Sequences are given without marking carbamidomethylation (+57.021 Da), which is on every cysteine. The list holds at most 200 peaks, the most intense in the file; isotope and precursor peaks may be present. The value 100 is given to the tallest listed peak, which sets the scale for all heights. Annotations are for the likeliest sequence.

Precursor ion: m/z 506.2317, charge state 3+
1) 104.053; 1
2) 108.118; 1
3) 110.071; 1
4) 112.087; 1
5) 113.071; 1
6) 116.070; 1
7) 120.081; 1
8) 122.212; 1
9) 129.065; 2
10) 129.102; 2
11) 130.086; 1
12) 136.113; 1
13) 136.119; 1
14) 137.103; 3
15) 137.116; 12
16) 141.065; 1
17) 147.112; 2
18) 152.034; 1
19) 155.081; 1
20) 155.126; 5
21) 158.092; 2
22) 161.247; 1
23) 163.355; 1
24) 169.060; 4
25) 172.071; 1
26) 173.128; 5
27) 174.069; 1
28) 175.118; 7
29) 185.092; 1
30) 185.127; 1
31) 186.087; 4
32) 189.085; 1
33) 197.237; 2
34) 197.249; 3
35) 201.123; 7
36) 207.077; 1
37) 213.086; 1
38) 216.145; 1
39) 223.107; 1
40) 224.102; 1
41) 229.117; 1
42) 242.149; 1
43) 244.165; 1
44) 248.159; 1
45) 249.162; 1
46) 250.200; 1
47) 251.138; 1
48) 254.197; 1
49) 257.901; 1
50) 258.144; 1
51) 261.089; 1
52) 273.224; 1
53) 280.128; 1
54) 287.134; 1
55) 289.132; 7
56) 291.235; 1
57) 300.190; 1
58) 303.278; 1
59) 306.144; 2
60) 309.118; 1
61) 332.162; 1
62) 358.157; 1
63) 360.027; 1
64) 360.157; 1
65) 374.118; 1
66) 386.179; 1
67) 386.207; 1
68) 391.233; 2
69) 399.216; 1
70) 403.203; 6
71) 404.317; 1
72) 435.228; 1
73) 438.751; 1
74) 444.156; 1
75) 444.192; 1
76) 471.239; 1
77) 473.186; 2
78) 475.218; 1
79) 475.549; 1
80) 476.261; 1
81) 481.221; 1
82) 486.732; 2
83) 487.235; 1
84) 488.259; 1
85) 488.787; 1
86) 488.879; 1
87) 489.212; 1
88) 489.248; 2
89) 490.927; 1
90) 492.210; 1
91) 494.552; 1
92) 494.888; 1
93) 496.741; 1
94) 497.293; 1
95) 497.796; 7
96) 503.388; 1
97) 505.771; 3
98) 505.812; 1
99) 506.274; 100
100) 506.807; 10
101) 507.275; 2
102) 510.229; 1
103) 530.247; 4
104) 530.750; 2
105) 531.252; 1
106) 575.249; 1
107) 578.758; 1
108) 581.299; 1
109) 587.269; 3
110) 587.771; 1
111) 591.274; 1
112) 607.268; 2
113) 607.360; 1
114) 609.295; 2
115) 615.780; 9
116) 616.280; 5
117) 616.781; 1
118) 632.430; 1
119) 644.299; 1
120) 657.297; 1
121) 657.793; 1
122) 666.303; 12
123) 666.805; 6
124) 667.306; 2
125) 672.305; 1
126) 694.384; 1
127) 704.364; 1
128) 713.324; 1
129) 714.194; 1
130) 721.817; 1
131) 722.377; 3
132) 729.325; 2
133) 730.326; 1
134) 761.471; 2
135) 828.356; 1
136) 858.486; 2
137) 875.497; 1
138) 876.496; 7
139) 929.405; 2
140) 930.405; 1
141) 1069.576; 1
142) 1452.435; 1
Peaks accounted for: 112.087 (imm(R-NH3)), 158.092 (a(2)), 169.060 (b(2)-NH3), 175.118 (y(1)), 186.087 (b(2)), 287.134 (b(3)), 386.179 (y(4)-NH3), 403.203 (y(4)), 486.732 (y(10)++), 487.235 (y(10)++ M+1), 530.247 (y(11)++), 530.750 (y(11)++ M+1), 531.252 (y(11)++ M+2), 575.249 (y(6)), 578.758 (y(12)-NH3++), 587.269 (y(12)++), 587.771 (y(12)++ M+1), 607.268 (y(13)-NH3++), 615.780 (y(13)++), 616.280 (y(13)++ M+1), 616.781 (y(13)++ M+2), 657.297 (y(14)-H2O++), 657.793 (y(14)-NH3++), 666.303 (y(14)++), 666.805 (y(14)++ M+1), 667.306 (y(14)++ M+2), 672.305 (y(7)), 721.817 (y(15)-NH3++), 729.325 (y(8)), 730.326 (y(8) M+1), 828.356 (b(9)-NH3)
Assignment: GQTGNSSRGPGDGGNR, 99%
Mods: none | Formula: C56H93N25O25 | Precursor error: -2.7 ppm | Bond coverage: 10 of 15 | Source protein: Eukaryotic translation initiation factor 4B (EIF4B, P23588) | Position in protein: 538-553 | Protein's organism: Homo sapiens | Neutral mass: 1515.673 Da | Residues whose order the peaks leave open: G1-Q2, S7-R8, G11-D12, G13-N15

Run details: The origin of the sample is Homo sapiens. Conditions of this sample: strain: HEK293; material: cells; extract: total proteome; method: SILAC labelling; fraction: 06. Digestion enzyme: trypsin. Fragment ions were generated by HCD.